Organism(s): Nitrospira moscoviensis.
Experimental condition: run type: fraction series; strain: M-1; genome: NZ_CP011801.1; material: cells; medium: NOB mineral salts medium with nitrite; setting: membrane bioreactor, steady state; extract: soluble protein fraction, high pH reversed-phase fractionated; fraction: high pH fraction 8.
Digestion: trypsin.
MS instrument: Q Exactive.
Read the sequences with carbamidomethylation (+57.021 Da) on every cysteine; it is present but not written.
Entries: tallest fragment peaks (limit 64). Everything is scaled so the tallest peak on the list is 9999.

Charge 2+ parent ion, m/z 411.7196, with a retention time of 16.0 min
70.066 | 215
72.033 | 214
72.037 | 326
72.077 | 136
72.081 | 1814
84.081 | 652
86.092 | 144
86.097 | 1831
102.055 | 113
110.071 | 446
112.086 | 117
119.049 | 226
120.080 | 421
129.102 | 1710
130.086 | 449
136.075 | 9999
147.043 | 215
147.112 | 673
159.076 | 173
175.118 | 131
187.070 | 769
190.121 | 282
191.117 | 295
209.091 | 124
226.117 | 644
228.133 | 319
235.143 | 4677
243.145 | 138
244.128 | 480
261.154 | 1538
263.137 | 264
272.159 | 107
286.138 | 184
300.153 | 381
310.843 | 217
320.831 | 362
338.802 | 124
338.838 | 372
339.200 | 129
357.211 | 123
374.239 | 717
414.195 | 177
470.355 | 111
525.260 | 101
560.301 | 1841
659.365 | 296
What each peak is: y1 +K (147.112) | y2 +N (261.154) | y3 +L (374.239) | y5 +GE (560.301) | y6 +V (659.365) | b2 +YV (263.137) | y1-H2O (129.102) | y1-NH3 (130.086) | y2-H2O (243.145) | y2-NH3 (244.128) | y3-NH3 (357.211) | a2 (235.143) | int(GE-CO) (159.076) | int(GE) (187.070) | int(LN) (228.133) | int(VGE) (286.138) | int(GEL) (300.153) | int(GELN) (414.195) | imm(V) (72.081) | imm(K-NH3) (84.081) | imm(L/I) (86.097) | imm(E) (102.055) | imm(Y) (136.075)
Interpretation: YVGELNK [0.99]
Modifications: none
Precursor mass error: -4.5 ppm
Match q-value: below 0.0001
From protein: Glycosyltransferase 2-like domain-containing protein (NITMOv2_3506, A0A0K2GG16)
Organism: Nitrospira moscoviensis
Measured neutral mass: 821.425 Da
Residues whose order the peaks leave open: G3-E4